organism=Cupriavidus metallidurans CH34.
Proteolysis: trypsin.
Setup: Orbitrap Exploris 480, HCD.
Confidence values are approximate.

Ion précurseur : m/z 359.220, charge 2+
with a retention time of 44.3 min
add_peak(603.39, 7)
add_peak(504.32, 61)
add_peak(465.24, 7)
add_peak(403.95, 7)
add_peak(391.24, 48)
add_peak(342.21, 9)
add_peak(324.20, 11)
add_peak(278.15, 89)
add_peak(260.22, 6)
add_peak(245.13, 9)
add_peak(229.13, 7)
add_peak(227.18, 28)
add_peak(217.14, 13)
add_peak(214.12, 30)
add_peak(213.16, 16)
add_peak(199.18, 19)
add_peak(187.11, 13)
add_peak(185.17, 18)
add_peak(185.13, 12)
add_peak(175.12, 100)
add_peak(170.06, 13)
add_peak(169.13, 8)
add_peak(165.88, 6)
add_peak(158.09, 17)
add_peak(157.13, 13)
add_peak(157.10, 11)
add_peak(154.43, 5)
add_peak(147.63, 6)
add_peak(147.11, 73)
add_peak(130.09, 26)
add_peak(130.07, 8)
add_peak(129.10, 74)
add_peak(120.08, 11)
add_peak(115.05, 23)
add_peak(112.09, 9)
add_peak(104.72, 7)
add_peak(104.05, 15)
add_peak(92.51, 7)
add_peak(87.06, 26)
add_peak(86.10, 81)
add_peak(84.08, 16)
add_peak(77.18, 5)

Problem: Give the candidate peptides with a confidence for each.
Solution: GGVILMK
How sure: confident
Runners-up: none in contention

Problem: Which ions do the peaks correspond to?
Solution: immonium K-NH3 = 84.08; immonium L/I = 86.10; a2 = 87.06; immonium M = 104.05; b2 = 115.05; y1-H2O = 129.10; y1-NH3 = 130.09; y1 = 147.11; internal GV = 157.10; internal VI-CO = 185.17; internal IL-CO = 199.18; internal VI = 213.16; b3 = 214.12; internal LM-CO = 217.14; internal IL = 227.18; internal LM = 245.13; y2 = 278.15; y3 = 391.24; y4 = 504.32; y5 = 603.39

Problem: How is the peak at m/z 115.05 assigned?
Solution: The ion observed at m/z 115.05 is b2. It represents the first 2 residues (GG), charge 1+.

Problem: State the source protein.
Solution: Serine hydroxymethyltransferase (glyA, Q1LJX3), residues 330 to 336.

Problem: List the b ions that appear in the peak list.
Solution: b2 and b3.